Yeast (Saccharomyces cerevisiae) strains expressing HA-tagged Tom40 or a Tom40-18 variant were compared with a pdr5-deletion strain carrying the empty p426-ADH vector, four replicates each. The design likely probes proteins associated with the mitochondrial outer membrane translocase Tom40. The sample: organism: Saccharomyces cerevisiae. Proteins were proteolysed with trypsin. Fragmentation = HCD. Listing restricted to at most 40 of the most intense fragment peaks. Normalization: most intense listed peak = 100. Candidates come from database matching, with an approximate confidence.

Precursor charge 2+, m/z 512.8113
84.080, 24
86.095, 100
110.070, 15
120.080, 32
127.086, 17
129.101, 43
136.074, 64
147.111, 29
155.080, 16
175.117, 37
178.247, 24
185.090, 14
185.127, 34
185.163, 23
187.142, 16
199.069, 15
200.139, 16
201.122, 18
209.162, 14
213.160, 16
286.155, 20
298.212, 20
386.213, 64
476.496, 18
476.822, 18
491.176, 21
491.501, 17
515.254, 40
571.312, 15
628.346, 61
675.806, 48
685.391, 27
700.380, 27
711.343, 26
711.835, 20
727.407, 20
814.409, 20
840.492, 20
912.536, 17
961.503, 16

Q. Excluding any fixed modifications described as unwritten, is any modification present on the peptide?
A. No modification to report.

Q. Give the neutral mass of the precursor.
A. 1023.608 Da = 2 × (m/z − 1.00728).

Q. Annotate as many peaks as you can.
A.
84.080 imm K-NH3
86.095 imm L/I
129.101 y1-H2O+
147.111 y1+
185.127 b2+
298.212 b3+
571.312 y6+
628.346 y7+
727.407 y8+
840.492 y9+

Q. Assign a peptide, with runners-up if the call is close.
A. IALVGPNGVGK 0.99

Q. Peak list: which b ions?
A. b2 and b3.